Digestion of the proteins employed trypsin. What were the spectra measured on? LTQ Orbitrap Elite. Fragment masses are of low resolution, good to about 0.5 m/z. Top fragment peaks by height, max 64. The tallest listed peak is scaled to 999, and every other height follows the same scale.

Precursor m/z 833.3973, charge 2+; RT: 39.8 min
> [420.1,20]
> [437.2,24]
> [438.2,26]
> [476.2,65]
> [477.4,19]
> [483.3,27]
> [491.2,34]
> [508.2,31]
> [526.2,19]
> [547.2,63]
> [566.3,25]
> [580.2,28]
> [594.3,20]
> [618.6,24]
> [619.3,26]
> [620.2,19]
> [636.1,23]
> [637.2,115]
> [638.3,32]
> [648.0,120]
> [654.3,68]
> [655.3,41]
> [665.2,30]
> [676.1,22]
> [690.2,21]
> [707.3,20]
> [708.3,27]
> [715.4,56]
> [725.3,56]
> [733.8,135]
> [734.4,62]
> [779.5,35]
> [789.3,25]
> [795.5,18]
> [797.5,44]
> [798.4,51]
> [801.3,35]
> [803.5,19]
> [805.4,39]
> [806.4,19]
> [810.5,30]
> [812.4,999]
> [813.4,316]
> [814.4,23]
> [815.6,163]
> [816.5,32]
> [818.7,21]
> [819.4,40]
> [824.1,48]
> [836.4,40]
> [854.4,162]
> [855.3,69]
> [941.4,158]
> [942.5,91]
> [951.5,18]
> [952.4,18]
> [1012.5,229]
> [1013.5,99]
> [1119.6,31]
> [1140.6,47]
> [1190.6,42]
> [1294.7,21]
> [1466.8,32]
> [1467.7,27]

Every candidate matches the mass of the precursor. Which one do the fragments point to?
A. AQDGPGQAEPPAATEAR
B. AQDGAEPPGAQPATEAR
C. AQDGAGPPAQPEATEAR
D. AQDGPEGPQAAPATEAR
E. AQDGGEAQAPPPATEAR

Option A.

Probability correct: 99%
Peaks accounted for: y8 = 812.4, y8 M+1 = 813.4, y10 = 1012.5, b9 = 854.4, y9 = 941.4, y15(2+) = 733.8, y13(2+) = 648.0, b7-17 = 637.2, y10 M+1 = 1013.5, y9 M+1 = 942.5, b9 M+1 = 855.3, b7 = 654.3, y4 = 476.2, y5 = 547.2, y7 = 715.4, b8 = 725.3, y11 = 1140.6, b13 = 1190.6, b9-18 = 836.4, b7-17 M+1 = 638.3, y15 = 1466.8, b6-18 = 508.2, b12 = 1119.6, y15 M+1 = 1467.7, b8-17 = 708.3, y13 = 1294.7, b8-18 = 707.3, y4 M+1 = 477.4, b6 = 526.2